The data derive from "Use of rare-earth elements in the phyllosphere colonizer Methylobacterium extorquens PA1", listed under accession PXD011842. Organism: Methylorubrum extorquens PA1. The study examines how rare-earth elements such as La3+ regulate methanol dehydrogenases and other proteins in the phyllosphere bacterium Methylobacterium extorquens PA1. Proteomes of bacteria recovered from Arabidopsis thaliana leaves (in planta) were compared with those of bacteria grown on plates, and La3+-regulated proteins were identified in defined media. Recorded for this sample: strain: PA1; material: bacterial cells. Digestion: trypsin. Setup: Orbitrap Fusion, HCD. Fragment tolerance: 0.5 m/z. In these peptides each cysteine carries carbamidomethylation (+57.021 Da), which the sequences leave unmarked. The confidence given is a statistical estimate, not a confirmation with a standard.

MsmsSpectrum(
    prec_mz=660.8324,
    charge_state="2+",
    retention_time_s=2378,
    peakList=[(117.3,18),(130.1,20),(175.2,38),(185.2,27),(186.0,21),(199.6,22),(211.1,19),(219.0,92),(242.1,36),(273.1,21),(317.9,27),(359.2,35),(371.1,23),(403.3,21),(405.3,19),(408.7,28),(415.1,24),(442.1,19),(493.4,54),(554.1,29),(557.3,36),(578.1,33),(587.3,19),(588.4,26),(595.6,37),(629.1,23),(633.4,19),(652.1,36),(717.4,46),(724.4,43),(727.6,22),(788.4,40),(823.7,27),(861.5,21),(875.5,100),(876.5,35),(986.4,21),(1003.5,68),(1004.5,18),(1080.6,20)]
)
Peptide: FAVQSAEADVQR
Match probability: 99%
Elemental formula: C56H89N17O20
Backbone bonds with an ion: 6 of 11
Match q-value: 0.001
Precursor neutral mass: 1319.650 Da
Residues the ladder does not order: F1-V3, A8-Q11
Fragment ions: 875.5 y8 | 1003.5 y9 | 717.4 y6 | 788.4 y7 | 175.2 y1 | 652.1 parent-H2O^2 | 359.2 y6^2 | 876.5 y8 iso1 | 588.4 y5 | 986.4 y9-NH3 | 587.3 b6-NH3 or y11^2 | 1004.5 y9 iso1